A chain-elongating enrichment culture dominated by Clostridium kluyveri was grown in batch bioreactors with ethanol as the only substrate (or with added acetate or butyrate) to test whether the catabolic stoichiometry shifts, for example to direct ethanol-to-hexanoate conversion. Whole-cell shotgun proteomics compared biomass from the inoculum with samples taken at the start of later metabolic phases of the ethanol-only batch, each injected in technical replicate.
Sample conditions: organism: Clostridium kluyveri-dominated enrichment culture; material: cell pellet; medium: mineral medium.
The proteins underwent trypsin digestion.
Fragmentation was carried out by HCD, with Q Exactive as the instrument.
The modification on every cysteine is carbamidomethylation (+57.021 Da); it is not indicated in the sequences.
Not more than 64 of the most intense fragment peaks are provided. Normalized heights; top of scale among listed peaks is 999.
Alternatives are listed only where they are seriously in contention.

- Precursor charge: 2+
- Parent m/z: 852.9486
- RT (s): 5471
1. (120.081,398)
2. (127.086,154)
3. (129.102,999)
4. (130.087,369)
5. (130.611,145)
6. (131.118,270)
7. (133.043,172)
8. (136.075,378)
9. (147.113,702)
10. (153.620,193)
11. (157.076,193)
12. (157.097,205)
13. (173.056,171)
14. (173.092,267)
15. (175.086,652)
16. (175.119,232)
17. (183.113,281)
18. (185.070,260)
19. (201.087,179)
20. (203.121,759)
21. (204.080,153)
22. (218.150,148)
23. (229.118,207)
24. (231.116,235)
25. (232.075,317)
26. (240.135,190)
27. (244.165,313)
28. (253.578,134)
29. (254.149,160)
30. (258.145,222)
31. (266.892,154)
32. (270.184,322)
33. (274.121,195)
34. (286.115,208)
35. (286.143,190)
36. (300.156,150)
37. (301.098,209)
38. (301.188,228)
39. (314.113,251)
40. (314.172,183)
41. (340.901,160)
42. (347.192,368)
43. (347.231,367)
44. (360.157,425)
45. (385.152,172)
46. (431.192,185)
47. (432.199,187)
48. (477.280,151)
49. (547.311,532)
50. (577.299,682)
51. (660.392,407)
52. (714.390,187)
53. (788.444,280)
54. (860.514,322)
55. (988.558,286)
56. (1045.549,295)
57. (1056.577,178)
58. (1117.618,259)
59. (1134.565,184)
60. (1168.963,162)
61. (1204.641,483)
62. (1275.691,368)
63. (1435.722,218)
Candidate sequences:
1) GVICASEQSIIAETVK	secure, 99%
Mods: only the fixed ones | Molecular formula: C72H125N19O26S | Mass error: +3.7 ppm | Share of listed intensity explained: 34% | Backbone bonds with an ion: 11 of 15 | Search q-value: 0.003 | Measured neutral mass: 1703.883 Da | Peptide ends: one end was not made by the enzyme | Residues the ladder does not order: G1-V2, S9-I10, A12-E13, T14-V15
Ion assignments: y(1) (147.11), y(3) (347.23), y(5) (547.31), y(6) (660.39), y(8) (860.51), y(9) (988.56), y(10) (1117.62), y(11) (1204.64), y(12) (1275.69), y(13) (1435.72), b(2) (157.10), b(3) (270.18), y(1)-NH3 (130.09), a(2) (129.10), int. IAE (314.17), imm(C(cam)) (133.04)